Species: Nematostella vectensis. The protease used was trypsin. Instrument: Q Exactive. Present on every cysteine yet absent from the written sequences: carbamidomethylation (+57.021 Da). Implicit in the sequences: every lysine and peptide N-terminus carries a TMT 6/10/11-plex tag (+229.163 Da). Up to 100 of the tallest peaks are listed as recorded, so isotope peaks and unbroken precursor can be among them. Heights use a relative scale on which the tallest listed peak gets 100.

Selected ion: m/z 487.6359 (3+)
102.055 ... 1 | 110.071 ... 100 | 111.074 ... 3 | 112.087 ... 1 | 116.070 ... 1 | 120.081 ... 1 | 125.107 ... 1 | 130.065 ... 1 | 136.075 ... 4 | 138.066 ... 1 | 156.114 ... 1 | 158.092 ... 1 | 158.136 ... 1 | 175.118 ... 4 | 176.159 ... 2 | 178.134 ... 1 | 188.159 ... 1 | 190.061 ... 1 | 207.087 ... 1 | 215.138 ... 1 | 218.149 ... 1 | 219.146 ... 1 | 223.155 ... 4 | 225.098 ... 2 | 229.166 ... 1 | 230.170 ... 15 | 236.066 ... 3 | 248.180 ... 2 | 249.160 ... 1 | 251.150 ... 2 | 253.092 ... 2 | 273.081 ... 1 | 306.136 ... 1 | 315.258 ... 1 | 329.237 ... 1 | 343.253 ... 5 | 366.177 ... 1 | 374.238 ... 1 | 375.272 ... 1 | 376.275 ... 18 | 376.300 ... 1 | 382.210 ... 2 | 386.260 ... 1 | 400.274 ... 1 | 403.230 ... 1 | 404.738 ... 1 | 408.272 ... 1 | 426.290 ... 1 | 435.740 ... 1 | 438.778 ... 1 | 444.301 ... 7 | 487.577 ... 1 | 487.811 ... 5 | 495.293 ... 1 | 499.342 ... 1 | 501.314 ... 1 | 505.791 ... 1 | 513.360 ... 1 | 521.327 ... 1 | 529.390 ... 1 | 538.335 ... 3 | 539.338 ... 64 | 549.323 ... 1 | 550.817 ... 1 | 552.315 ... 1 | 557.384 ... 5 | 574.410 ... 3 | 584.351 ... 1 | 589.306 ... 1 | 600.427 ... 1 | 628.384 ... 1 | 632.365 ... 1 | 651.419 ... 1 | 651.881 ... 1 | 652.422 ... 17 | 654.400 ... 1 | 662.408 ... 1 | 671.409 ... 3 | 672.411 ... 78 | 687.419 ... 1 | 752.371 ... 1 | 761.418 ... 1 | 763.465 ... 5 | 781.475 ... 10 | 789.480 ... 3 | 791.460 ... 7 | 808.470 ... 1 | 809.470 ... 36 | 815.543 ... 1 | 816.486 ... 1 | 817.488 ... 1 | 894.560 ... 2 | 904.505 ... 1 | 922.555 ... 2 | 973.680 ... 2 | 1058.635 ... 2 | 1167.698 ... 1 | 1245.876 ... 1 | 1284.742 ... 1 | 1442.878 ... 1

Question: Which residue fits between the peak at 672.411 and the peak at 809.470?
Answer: It works out to 137.059, which fits histidine (H) (residue mass 137.059).

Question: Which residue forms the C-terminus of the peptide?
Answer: Lysine (K).

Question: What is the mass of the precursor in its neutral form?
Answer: Multiplying (m/z − 1.00728) by 3 gives a neutral mass of 1459.886 Da.

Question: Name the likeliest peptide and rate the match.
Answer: LTLDHIYK, 0.99

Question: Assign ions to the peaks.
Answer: 110.07 (imm(H)), 672.41 (b4), 539.34 (y2), 809.47 (b5), 376.28 (y1), 652.42 (y3), 230.17 (cleaved tag), 781.48 (a5), 791.46 (b5-H2O), 444.30 (b2), 343.25 (b1), 557.38 (b3), 223.16 (internal HI-CO), 136.08 (imm(Y)), 789.48 (y4), 111.07 (imm(H) iso1), 225.10 (internal DH-CO), 253.09 (internal DH), 251.15 (internal HI), 894.56 (a6), 922.56 (b6), 315.26 (a1), 529.39 (a3), 366.18 (internal LDH), 426.29 (b2-H2O), 521.33 (y2-H2O), 654.40 (b4-H2O), 215.14 (internal TL), 904.51 (y5), 550.82 (y7-H2O^2+)

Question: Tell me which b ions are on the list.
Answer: b1, b2, b3, b4, b5 and b6.

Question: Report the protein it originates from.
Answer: THO complex subunit 3 (NEMVEDRAFT_v1g172456, A7SNF3), residues 63 to 70.

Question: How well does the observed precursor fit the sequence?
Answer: Error in ppm: +3.7 (calculated m/z 487.6341).